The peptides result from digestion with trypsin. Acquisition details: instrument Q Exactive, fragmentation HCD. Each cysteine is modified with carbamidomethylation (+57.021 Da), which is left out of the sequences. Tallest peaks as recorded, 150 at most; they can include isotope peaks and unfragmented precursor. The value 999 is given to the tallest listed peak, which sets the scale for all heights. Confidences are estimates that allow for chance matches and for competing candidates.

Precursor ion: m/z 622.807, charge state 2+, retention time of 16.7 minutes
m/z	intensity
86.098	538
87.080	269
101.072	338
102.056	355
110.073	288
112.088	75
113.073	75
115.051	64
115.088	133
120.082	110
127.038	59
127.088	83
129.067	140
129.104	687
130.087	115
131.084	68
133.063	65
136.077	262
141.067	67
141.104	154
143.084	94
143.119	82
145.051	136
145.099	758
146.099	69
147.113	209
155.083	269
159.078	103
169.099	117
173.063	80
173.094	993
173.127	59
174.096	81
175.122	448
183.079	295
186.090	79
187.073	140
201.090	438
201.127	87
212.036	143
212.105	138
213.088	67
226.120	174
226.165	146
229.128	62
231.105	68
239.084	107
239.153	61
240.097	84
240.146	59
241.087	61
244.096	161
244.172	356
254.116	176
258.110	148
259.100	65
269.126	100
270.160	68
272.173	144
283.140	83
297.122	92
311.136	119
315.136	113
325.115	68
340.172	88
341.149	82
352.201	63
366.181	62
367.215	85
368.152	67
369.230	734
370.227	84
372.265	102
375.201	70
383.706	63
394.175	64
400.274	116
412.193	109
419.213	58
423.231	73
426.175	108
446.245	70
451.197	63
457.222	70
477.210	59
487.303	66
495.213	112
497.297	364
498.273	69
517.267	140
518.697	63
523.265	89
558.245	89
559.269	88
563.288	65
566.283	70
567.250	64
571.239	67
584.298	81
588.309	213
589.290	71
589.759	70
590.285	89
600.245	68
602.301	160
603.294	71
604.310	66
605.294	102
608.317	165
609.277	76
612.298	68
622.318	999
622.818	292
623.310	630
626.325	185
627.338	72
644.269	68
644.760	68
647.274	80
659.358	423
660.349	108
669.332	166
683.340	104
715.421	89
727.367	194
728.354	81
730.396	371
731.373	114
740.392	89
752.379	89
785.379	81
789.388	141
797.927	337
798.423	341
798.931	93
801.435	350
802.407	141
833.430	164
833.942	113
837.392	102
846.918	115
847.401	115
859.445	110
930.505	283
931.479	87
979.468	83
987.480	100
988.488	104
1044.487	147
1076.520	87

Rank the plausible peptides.
EAGGEAAAAAAAER, 0.99

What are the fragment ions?
a1: 102.056
immonium R-NH3: 112.088
a2: 173.094
a2 isotope: 174.096
y1: 175.122
b2-H2O: 183.079
internal AGG: 186.090
b2: 201.090
b3-H2O: 240.097
internal GGE: 244.096
b3: 258.110
b4-H2O: 297.122
b4: 315.136
y3: 375.201
b5-H2O: 426.175
y4: 446.245
y10-NH3²⁺: 457.222
y5: 517.267
y6: 588.309
y7: 659.358
y8: 730.396
y9: 801.435
y11: 987.480
y11 isotope: 988.488

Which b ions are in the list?
b2, b3 and b4.

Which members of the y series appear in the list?
y1, y3, y4, y5, y6, y7, y8, y9 and y11.

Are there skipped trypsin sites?
No, none.